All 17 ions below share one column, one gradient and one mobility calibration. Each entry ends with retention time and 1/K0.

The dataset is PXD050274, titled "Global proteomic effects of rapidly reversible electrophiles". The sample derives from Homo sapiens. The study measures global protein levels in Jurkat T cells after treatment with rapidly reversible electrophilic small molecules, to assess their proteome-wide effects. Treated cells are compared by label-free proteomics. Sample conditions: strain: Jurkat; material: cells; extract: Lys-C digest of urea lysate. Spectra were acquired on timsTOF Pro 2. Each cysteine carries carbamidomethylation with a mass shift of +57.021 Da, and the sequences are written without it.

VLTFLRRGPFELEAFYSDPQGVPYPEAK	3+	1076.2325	42.8	0.999
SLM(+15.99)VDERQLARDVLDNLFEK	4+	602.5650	46.3	0.814
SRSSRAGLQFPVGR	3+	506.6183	23.8	0.817
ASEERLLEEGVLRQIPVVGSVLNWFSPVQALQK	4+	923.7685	56.3	1.095
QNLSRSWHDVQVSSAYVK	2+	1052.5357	27.5	1.201
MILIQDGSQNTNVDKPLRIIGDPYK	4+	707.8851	35.9	0.959
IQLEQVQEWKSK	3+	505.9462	28.2	0.798
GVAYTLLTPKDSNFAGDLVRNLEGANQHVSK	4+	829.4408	41.5	1.042
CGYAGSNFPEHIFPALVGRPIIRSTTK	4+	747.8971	36.9	0.990
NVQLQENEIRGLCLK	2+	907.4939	31.5	1.138
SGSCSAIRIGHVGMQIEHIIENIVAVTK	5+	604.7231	49.7	0.829
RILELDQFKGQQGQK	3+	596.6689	25.9	0.890
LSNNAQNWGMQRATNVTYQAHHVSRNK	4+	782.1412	23.1	1.002
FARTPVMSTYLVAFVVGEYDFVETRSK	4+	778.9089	52.4	1.030
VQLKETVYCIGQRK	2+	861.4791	24.7	1.114
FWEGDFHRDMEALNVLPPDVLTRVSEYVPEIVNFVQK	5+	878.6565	56.1	1.099
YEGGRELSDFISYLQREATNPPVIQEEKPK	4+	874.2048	45.1	1.053